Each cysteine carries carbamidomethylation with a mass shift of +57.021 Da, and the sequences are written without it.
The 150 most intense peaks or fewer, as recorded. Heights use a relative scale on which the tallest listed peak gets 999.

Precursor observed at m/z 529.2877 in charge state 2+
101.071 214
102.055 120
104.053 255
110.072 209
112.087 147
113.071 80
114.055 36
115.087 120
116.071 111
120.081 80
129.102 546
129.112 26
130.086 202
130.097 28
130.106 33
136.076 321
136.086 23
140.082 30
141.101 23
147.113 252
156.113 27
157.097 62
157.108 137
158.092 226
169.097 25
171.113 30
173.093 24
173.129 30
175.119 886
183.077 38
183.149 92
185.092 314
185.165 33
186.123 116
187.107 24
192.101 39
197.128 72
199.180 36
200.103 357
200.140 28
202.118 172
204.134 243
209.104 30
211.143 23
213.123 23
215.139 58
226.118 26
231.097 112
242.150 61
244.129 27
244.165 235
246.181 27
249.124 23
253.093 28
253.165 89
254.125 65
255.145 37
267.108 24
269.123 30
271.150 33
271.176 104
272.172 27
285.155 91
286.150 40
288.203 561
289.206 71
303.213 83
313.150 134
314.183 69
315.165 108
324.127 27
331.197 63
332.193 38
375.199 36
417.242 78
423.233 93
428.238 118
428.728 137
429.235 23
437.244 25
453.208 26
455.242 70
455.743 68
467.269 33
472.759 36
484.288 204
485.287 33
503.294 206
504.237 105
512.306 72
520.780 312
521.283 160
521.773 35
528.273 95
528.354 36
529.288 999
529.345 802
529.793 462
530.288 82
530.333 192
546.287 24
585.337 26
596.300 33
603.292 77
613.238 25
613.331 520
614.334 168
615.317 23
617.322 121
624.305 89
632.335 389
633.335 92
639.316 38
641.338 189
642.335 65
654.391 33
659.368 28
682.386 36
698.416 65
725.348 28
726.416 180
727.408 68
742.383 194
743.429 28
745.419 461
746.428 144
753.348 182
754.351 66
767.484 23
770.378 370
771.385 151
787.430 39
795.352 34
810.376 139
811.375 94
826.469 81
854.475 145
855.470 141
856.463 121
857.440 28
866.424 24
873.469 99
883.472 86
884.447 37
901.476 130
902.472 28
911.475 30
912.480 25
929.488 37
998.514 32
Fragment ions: 147.113: y1 +K, 303.213: y2 +R, 503.294: y4 +AE, 632.335: y5 +E, 745.419: y6 +L, 873.469: y7 +Q, 437.244: y7++, 472.759: y8++ +A, 114.055: b1 +[Acetyl]-A, 185.092: b2 +A, 313.150: b3 +Q, 129.102: y1-H2O, 130.086: y1-NH3, 615.317: y5-NH3, 727.408: y6-H2O, 856.463: y7-NH3, 428.238: y7-H2O++, 428.728: y7-NH3++, 157.097: a2, 285.155: a3, 529.288: p++, 101.071: Imm-Q, 102.055: Imm-E, 112.087: Imm-R-NH3, 129.112: Imm-R, 529.793: p++ isotope, 633.335: y5 isotope, 746.428: y6 isotope
Best hit: [Acetyl]-AAQLEAERK
Posterior probability: 99%
PTMs: acetylation on the N-terminus | Molecular formula: C44H76N14O16 | Calculated mass: 1056.5564 Da | Precursor mass error: +4.2 ppm | Matched intensity: 31% | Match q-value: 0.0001 | Source protein: Tudor domain-containing protein (NCU04794, Q7S6P1)

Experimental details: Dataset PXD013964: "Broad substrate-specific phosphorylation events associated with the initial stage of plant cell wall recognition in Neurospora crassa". Source organism: Neurospora crassa. Conditions of this sample: strain: FGSC 2489; genotype: wild type; medium: Vogel's salts, pre-grown on 2% sucrose; treatment: glucomannodextrins; dose: 2 mM; time: 2 minute. The peptides result from digestion with trypsin. Measurements were performed with Q Exactive as the instrument.